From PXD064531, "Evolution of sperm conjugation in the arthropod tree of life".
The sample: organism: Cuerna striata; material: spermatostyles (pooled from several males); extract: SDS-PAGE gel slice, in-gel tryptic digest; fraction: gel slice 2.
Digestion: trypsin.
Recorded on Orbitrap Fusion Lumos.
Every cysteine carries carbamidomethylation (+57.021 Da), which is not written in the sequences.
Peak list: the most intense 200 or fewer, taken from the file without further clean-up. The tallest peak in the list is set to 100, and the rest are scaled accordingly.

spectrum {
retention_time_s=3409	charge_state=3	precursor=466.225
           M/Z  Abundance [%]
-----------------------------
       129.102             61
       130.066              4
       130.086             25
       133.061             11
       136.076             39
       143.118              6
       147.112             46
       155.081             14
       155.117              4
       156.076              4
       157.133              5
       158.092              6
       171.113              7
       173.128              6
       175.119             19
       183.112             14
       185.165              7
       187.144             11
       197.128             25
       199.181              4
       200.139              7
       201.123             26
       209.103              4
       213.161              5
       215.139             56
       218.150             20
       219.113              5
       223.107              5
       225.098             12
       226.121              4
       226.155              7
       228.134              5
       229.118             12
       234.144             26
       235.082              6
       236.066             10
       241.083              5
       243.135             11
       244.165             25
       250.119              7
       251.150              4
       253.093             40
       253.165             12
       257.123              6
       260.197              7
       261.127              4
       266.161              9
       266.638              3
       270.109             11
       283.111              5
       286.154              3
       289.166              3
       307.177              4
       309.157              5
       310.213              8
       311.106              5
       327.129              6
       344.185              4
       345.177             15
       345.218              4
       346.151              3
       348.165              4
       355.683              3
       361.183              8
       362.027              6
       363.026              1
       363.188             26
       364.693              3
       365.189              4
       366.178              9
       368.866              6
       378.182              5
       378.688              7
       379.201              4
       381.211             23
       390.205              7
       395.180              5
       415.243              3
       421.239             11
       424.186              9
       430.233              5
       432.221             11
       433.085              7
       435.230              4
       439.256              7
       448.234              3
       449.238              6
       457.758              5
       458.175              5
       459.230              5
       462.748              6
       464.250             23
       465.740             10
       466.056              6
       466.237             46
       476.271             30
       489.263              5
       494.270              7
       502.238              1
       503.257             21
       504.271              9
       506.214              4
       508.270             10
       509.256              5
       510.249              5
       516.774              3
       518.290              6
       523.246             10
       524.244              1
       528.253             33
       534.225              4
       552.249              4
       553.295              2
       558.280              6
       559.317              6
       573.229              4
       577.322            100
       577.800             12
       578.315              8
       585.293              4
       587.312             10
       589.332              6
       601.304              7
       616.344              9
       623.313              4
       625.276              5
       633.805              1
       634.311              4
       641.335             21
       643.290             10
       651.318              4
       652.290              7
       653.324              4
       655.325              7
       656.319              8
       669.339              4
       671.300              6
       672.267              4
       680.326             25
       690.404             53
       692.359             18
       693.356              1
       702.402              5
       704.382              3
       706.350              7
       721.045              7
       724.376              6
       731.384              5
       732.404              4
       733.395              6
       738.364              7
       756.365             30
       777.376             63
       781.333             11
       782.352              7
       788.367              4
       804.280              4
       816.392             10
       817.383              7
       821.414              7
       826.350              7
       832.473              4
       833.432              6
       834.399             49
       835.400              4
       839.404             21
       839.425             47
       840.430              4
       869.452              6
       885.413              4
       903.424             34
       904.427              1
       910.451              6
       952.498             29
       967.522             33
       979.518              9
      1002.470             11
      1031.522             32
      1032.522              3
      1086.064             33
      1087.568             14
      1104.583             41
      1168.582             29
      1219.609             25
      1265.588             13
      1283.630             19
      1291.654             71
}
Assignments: y1 +R = 175.119; y3 +GE = 361.183; y4 +A = 432.221; y5 +A = 503.257; y6 +L = 616.344; y9 +QEE = 1002.470; b2 +HA = 209.103; b3 +W = 395.180; b4 +Q = 523.246; b5 +E = 652.290; b6 +E = 781.333; y1-NH3 = 158.092; y2-H2O = 286.154; b4-NH3 = 506.214
Plausible peptides:
1) HAWQEELAAGER 0.90
Modifications: none | Monoisotopic mass: 1395.6531 Da | Share of listed intensity explained: 6% | Bond coverage: 9 of 11 | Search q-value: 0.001 | Protein match: Coiled-coil domain-containing protein 39 (g.26357, A0A1B6ELZ2) | Observed mass: 1395.653 Da | Order taken from the database: H1-A2, G10-E11
Likely interfering peptide: LDHKFDLM(+15.99)YAK (3+), giving y1 = 147.112; y2 = 218.150; b2 = 229.118; b3 = 366.178; y3 = 381.211; b4 = 494.270; y4 = 528.253; y5 = 641.335; b6 = 756.365; b7 = 869.452; y7 = 903.424; y8 = 1031.522; y9 = 1168.582